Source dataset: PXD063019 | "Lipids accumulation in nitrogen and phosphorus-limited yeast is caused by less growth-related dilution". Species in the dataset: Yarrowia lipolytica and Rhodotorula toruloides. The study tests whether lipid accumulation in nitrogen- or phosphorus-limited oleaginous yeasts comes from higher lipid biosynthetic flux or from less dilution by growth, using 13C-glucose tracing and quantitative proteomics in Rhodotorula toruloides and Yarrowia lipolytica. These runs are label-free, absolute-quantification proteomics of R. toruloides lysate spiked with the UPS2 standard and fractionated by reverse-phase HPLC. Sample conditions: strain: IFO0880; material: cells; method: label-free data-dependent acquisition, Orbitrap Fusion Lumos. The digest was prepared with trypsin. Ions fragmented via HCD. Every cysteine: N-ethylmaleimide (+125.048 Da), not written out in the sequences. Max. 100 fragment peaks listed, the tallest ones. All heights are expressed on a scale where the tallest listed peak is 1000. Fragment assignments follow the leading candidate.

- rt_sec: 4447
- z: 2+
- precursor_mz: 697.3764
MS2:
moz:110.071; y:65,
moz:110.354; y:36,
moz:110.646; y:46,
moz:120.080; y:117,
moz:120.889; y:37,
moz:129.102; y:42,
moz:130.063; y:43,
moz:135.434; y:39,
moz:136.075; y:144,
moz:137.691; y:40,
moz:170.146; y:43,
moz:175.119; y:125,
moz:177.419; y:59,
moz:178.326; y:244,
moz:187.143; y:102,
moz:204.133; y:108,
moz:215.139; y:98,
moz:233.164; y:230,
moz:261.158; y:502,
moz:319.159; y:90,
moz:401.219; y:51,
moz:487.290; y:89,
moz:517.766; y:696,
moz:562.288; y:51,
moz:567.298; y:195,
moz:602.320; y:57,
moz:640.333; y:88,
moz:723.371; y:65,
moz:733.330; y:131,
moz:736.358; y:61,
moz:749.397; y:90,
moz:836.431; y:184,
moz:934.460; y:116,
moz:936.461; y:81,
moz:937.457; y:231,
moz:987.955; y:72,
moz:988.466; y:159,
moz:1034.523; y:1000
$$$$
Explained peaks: [(120.080, "Imm-F"), (175.119, "y1+"), (233.164, "a2+"), (261.158, "b2+"), (487.290, "y5+"), (517.766, "y10++"), (567.298, "y11++"), (602.320, "y6+"), (749.397, "y7+"), (836.431, "y8+"), (937.457, "y9+"), (1034.523, "y10+")]
Peptide call: LFVPTSFDGAIAR [99%]
Elemental formula: C65H100N16O18
Calculated monoisotopic mass: 1392.7402 Da
Cleavages seen: 8 of 12
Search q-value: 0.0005
Precursor neutral mass: 1392.738 Da
Order not shown by the fragments: L1-F2, G9-A12